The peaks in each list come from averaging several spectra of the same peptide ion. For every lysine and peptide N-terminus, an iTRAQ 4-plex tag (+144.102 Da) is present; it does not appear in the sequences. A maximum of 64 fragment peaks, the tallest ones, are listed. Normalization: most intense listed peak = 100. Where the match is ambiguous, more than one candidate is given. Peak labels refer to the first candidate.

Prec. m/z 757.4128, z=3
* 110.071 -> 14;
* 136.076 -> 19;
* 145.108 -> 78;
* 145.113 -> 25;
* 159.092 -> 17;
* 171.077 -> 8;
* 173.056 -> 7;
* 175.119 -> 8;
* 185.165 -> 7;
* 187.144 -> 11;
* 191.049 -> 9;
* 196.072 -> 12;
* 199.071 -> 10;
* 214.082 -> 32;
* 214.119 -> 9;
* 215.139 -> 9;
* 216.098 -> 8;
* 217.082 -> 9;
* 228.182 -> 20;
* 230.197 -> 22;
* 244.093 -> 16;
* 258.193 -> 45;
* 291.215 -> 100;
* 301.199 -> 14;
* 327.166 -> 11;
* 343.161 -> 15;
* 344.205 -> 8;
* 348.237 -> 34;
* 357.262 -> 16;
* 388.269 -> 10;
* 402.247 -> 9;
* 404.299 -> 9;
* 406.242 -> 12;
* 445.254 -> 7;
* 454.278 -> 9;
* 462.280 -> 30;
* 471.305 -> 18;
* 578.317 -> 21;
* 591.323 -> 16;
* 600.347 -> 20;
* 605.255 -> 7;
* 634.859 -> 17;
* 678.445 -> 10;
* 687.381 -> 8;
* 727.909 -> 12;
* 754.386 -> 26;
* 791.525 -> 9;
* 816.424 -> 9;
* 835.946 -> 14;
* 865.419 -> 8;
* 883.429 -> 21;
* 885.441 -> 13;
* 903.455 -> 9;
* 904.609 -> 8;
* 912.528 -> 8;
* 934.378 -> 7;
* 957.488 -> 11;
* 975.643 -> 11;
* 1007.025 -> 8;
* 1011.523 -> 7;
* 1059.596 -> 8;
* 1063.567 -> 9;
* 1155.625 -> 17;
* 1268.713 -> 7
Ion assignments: y1 +K 291.22 | y2 +G 348.24 | y3 +N 462.28 | y4 +E 591.32 | y5 +Y 754.39 | y6 +E 883.43 | y7 +K 1155.63 | y7++ 578.32 | y8 +I 1268.71 | y8++ 634.86 | y10++ +SV 727.91 | y12++ +SE 835.95 | y14++ +NE 957.49 | y15++ +V 1007.03 | b1 +L 258.19 | b2 +V 357.26 | b3 +N 471.31 | b4 +E 600.35 | b5 +S 687.38 | b6 +E 816.42 | b7 +S 903.46 | y3-NH3 445.25 | y6-H2O 865.42 | b3-NH3 454.28 | b7-H2O 885.44 | a1 230.20 | int(ES-H2O) 199.07 | int(VN) 214.12 | int(NE-CO) 216.10 | int(ES) 217.08 | int(NE) 244.09 | int(VNE) 343.16 | int(KE) 402.25 | imm. Y 136.08 | cleaved tag 145.11
Proposed sequence: LVNESESVIKEYENGK 99%
PTMs: only the fixed ones | Chemical formula: C91[13C]9H164N23[15N]3O33 | Calculated mass: 2269.2167 Da | Share of listed intensity explained: 68% | Stretches of unproven order: none

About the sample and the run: The sample material stems from Plasmodium falciparum. The peptide ions were fragmented by HCD.